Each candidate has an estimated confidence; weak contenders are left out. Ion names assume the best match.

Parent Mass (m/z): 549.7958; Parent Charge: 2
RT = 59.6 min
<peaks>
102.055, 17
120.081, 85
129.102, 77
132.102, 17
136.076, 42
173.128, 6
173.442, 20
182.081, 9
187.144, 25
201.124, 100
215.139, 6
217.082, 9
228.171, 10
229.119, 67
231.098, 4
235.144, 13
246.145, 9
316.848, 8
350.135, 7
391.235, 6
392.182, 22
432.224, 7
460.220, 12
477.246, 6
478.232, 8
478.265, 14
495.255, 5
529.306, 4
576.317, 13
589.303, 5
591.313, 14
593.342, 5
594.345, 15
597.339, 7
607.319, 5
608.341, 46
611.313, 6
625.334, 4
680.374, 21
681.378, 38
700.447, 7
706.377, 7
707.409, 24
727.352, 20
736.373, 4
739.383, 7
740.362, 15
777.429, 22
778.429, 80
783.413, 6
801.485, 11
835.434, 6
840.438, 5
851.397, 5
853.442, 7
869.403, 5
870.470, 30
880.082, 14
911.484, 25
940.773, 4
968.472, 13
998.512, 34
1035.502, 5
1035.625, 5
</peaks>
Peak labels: 132.10 (y1 +I), 246.15 (y2 +N), 608.34 (y5 +KSF), 707.41 (y6 +V), 870.47 (y7 +Y), 229.12 (b2 +VE), 392.18 (b3 +Y), 706.38 (b6 +VKS), 853.44 (b7 +F), 591.31 (y5-NH3), 835.43 (b7-H2O), 201.12 (a2), 228.17 (int(VK)), 391.24 (int(YVK)), 477.25 (int(KSFN)), 478.27 (int(YVKS)), 102.06 (immonium E), 120.08 (immonium F), 136.08 (immonium Y)
Peptide: VEYVKSFNI (99%)
Mods: none
Chemical formula: C52H79N11O15
Mass error: +1.2 ppm
Intensity explained: 46%
Bonds covered: 6 of 8
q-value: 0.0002
Species: Homo sapiens
Order not fixed by the main ion series: V1-E2, K5-S6

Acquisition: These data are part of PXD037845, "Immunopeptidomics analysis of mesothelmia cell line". Species of origin: Homo sapiens. Measurement was carried out with no protease digestion. The peptides were measured on Orbitrap Fusion.